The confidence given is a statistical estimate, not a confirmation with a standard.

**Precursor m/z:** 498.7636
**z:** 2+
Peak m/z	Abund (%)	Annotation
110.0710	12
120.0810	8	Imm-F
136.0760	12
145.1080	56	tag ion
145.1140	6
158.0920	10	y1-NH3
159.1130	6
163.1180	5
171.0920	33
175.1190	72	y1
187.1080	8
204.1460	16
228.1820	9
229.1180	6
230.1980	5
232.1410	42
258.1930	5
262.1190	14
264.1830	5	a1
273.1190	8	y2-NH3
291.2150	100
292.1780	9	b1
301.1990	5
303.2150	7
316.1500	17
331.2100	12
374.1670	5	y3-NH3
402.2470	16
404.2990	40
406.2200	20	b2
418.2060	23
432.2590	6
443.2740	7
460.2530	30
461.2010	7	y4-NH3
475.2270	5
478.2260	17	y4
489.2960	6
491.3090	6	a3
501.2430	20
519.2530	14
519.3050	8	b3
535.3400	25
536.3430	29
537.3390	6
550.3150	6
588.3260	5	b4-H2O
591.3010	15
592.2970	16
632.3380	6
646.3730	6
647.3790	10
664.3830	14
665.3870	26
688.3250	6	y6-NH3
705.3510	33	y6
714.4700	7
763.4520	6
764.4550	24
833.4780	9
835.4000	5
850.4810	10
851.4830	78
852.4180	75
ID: [iTRAQ4plex]-FNISTDR
Chance of being right: 99%
Modifications: an iTRAQ 4-plex tag on the N-terminus | Calculated monoisotopic mass: 995.5158 Da | Precursor mass error: -3.2 ppm | Share of listed intensity explained: 24% | Cleavages seen: 4 of 6 | Protein: Cold shock domain-containing protein E1 (Csde1, Q91W50) | Residues: 318-324 | Order not shown by the fragments: S4-D6

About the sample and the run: The sample comes from Mus musculus. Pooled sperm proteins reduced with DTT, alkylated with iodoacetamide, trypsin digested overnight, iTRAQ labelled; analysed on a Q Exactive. Experimental condition: material: sperm; itraq mix: Cmtm4 knockout and wild type. Digestion of the proteins employed trypsin. These spectra were measured on Q Exactive.